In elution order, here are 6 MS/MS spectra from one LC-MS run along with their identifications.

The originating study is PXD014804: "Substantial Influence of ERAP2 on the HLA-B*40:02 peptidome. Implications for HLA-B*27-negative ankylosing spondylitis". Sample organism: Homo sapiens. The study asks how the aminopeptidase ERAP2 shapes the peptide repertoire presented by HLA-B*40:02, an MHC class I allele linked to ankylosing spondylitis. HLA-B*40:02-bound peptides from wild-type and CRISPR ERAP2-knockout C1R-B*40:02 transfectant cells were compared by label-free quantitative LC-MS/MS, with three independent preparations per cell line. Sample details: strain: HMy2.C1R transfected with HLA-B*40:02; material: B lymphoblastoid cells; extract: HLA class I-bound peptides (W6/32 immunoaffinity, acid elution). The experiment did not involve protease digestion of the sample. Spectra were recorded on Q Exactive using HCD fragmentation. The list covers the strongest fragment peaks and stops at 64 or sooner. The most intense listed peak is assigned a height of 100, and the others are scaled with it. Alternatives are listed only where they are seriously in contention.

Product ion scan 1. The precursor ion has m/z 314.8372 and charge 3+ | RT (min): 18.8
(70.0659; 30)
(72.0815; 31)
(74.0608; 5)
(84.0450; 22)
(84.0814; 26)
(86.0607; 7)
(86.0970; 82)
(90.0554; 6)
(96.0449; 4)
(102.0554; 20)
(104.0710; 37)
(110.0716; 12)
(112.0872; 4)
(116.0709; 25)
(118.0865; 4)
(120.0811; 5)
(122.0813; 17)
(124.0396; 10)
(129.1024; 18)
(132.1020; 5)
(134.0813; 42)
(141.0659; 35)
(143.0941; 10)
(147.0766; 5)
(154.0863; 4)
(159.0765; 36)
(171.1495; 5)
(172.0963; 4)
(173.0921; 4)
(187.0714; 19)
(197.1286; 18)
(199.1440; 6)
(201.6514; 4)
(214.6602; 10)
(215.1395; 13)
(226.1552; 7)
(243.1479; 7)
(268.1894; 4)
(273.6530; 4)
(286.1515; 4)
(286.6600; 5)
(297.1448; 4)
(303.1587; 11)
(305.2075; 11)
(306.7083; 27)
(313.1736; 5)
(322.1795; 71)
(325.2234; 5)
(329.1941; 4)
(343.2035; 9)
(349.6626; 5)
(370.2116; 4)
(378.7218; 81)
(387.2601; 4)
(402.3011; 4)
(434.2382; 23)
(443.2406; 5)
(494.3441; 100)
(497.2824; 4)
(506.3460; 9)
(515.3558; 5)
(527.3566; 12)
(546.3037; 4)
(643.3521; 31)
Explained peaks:
| m/z | ion |
|---|---|
| 90.0554 | y1 |
| 147.0766 | y2 |
| 546.3037 | y5 |
| 273.6530 | y5(2+) |
| 643.3521 | y6 |
| 322.1795 | y6(2+) |
| 378.7218 | y7(2+) |
| 443.2406 | y8(2+) |
| 187.0714 | b2 |
| 313.1736 | y6-H2O(2+) |
| 370.2116 | y7-NH3(2+) |
| 434.2382 | y8-H2O(2+) |
| 159.0765 | a2 |
| 497.2824 | internal PRKD |
| 70.0659 | immonium P |
| 84.0450 | immonium E-H2O |
| 84.0814 | immonium K-NH3 |
| 86.0970 | immonium L/I |
| 102.0554 | immonium E |
| 112.0872 | immonium R-NH3 |
Top candidate: GELPRKDGA, probability 99%
Modified residues: none; Theoretical neutral mass: 941.4930 Da; Mass error: -3.5 ppm; Matched intensity: 46%; Bond coverage: 6 of 8; Taxon: Homo sapiens

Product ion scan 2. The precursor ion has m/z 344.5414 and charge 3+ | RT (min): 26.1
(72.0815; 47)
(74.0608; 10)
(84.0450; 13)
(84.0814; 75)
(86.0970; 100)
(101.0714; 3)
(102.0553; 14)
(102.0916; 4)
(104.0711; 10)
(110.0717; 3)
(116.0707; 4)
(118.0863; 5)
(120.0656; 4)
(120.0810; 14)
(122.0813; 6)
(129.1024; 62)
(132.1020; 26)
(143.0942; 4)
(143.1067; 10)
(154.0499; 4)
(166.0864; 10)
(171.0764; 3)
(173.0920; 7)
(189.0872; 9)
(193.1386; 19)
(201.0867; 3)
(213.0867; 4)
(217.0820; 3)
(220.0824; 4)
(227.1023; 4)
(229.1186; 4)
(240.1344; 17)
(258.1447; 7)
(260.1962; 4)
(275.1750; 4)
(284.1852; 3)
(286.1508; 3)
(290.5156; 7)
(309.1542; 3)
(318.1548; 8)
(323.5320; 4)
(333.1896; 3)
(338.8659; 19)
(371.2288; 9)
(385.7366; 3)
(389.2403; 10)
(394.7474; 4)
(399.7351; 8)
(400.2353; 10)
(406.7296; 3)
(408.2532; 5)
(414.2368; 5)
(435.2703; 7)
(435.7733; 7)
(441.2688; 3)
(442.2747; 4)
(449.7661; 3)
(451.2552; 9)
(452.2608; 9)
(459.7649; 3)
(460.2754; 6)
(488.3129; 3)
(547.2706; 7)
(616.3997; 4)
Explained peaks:
| m/z | ion |
|---|---|
| 132.1020 | y1 |
| 460.2754 | y4 |
| 394.7474 | y7(2+) |
| 452.2608 | y8(2+) |
| 166.0864 | b3(2+) |
| 227.1023 | b2-NH3 |
| 406.7296 | b7-NH3(2+) |
| 338.8659 | parent-NH3(3+) |
| 371.2288 | internal KLE |
| 84.0450 | immonium E-H2O |
| 84.0814 | immonium K-NH3 |
| 86.0970 | immonium L/I |
| 102.0553 | immonium E |
Top candidate: KDSKLEKAL, probability 90% / KEKEKEKI, probability 5%
Another sequence also explains some of the peaks.
Modified residues: none; Theoretical neutral mass: 1030.6023 Da; Mass error: +0.1 ppm; Matched intensity: 42%; Bond coverage: 5 of 8; Taxon: Homo sapiens

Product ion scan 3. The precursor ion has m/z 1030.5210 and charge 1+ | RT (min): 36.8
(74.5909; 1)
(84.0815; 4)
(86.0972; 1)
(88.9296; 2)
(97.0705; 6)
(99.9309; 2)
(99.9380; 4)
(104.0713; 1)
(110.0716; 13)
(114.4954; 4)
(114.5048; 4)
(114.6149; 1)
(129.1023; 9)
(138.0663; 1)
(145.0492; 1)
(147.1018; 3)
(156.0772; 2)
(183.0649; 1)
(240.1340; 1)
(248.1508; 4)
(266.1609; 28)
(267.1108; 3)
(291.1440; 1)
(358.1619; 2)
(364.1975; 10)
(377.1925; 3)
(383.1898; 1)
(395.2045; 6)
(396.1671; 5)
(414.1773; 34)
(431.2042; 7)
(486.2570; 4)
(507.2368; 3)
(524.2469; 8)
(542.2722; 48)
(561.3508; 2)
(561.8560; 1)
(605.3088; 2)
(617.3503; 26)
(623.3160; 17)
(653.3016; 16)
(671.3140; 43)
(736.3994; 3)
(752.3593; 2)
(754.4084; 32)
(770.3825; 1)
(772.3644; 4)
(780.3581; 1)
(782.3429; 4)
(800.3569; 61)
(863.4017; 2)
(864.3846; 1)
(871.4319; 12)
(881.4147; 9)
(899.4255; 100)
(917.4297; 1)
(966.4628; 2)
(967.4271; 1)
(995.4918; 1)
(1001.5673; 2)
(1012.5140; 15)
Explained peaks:
| m/z | ion |
|---|---|
| 617.3503 | y5 |
| 754.4084 | y6 |
| 414.1773 | b3 |
| 542.2722 | b4 |
| 671.3140 | b5 |
| 800.3569 | b6 |
| 899.4255 | b7 |
| 736.3994 | y6-H2O |
| 653.3016 | b5-H2O |
| 782.3429 | b6-H2O |
| 881.4147 | b7-H2O |
| 772.3644 | a6 |
| 871.4319 | a7 |
| 1012.5140 | parent-H2O |
| 266.1609 | internal HK |
| 267.1108 | internal EH |
| 358.1619 | internal EEV |
| 377.1925 | internal EHK-H2O |
| 395.2045 | internal EHK |
| 486.2570 | internal KEEV |
| 524.2469 | internal EHKE |
| 84.0815 | immonium K-NH3 |
| 86.0972 | immonium L/I |
| 110.0716 | immonium H |
Top candidate: FEHKEEVL, probability 99%
Modified residues: none; Theoretical neutral mass: 1029.5131 Da; Mass error: +0.6 ppm; Matched intensity: 81%; Bond coverage: 6 of 7; Taxon: Homo sapiens

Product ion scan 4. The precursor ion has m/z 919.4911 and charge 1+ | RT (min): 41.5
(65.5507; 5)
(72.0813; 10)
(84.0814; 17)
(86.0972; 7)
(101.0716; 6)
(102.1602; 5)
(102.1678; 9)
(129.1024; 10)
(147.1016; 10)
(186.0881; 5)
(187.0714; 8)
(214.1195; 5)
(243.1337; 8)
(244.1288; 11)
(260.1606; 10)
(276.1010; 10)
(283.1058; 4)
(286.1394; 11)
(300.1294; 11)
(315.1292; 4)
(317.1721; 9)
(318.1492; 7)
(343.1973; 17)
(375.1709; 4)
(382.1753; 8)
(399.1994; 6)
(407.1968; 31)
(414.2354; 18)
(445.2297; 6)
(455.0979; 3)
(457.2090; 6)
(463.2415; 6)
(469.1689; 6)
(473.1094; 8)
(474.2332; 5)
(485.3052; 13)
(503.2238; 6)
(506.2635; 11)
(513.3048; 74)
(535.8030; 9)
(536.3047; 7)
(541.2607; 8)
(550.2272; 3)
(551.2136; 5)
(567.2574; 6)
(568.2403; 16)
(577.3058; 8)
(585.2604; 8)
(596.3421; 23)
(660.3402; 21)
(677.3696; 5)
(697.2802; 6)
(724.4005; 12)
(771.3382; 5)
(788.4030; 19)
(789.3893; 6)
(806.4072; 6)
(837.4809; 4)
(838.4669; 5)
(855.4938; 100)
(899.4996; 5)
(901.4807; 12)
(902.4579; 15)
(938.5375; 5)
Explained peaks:
| m/z | ion |
|---|---|
| 260.1606 | y2 |
| 407.1968 | y3 |
| 506.2635 | y4 |
| 577.3058 | y5 |
| 244.1288 | b2 |
| 343.1973 | b3 |
| 414.2354 | b4 |
| 513.3048 | b5 |
| 660.3402 | b6 |
| 788.4030 | b7 |
| 596.3421 | b6-CH4SO |
| 724.4005 | b7-CH4SO |
| 855.4938 | parent-CH4SO |
| 901.4807 | parent-H2O |
| 902.4579 | parent-NH3 |
| 286.1394 | internal DVA |
| 318.1492 | internal AVM(ox) |
| 375.1709 | internal VM(ox)Q |
| 72.0813 | immonium V |
| 84.0814 | immonium K-NH3 |
| 86.0972 | immonium L/I |
| 101.0716 | immonium Q |
Top candidate: KDVAVM(ox)QL, probability 99%
Modified residues: oxidation on M6; Theoretical neutral mass: 918.4845 Da; Mass error: -0.7 ppm; Matched intensity: 61%; Bond coverage: 6 of 7; Taxon: Homo sapiens

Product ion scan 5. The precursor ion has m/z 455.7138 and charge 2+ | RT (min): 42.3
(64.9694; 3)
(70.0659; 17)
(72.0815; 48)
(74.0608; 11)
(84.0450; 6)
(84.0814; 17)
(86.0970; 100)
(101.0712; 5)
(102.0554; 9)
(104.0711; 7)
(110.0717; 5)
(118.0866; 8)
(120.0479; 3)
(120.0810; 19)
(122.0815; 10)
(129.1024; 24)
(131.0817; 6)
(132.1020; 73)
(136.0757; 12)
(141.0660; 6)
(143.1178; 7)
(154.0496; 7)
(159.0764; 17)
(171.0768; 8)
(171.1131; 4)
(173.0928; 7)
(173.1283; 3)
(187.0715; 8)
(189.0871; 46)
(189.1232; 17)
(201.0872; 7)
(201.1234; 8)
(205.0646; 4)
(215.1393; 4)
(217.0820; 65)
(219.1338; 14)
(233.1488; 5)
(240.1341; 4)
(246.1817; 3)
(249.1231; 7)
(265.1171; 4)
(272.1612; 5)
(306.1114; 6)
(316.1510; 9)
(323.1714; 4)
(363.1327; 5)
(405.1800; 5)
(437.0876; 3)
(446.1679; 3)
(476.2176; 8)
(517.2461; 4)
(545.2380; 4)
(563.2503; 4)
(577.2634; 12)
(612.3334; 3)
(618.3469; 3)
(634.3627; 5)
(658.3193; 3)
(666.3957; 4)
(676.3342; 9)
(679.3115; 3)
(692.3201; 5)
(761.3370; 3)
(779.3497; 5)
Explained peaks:
| m/z | ion |
|---|---|
| 132.1020 | y1 |
| 233.1488 | y2 |
| 217.0820 | b2 |
| 316.1510 | b3 |
| 215.1393 | y2-H2O |
| 272.1612 | y3-H2O |
| 476.2176 | y5-H2O |
| 577.2634 | y6-H2O |
| 676.3342 | y7-H2O |
| 189.0871 | a2 |
| 131.0817 | internal TG-CO |
| 141.0660 | internal TG-H2O |
| 159.0764 | internal TG |
| 173.1283 | internal VT-CO |
| 201.1234 | internal VT |
| 205.0646 | internal GM(ox) |
| 306.1114 | internal TGM(ox) |
| 363.1327 | internal TGM(ox)G |
| 405.1800 | internal VTGM(ox) |
| 72.0815 | immonium V |
| 74.0608 | immonium T |
| 84.0450 | immonium E-H2O |
| 86.0970 | immonium L/I |
| 102.0554 | immonium E |
Top candidate: SEVTGM(ox)GTL, probability 98%
Modified residues: oxidation on M6; Theoretical neutral mass: 909.4113 Da; Mass error: +1.9 ppm; Matched intensity: 62%; Bond coverage: 4 of 8; Taxon: Homo sapiens

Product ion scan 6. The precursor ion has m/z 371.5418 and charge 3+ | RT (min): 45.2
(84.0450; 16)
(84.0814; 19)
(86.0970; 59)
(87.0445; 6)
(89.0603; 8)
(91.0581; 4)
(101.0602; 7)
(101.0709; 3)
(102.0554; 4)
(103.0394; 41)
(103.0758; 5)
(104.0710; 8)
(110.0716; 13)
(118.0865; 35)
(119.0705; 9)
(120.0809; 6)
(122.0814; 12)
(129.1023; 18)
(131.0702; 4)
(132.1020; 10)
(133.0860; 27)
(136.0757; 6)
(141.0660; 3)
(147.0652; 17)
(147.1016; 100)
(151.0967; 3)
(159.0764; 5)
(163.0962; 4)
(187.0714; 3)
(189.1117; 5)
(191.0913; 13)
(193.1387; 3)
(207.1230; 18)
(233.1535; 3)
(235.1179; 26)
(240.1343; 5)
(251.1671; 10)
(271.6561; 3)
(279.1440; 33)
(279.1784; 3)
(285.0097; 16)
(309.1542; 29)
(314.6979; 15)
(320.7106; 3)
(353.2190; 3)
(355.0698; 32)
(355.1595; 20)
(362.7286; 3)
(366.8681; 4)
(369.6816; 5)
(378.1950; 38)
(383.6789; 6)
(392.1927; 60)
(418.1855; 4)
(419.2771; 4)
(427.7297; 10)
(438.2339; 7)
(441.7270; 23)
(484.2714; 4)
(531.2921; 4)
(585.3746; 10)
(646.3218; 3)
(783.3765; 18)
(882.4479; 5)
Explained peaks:
| m/z | ion |
|---|---|
| 118.0865 | y1 |
| 646.3218 | b5 |
| 783.3765 | b6 |
| 392.1927 | b6(2+) |
| 882.4479 | b7 |
| 441.7270 | b7(2+) |
| 240.1343 | b2-H2O |
| 383.6789 | b6-NH3(2+) |
| 84.0450 | immonium E-H2O |
| 84.0814 | immonium K-NH3 |
| 86.0970 | immonium L/I |
| 101.0709 | immonium Q |
| 102.0554 | immonium E |
| 110.0716 | immonium H |
| 136.0757 | immonium Y |
Top candidate: KEYQPHVIV, probability 99%
Modified residues: none; Theoretical neutral mass: 1111.6026 Da; Mass error: +0.9 ppm; Matched intensity: 30%; Bond coverage: 4 of 8; Taxon: Homo sapiens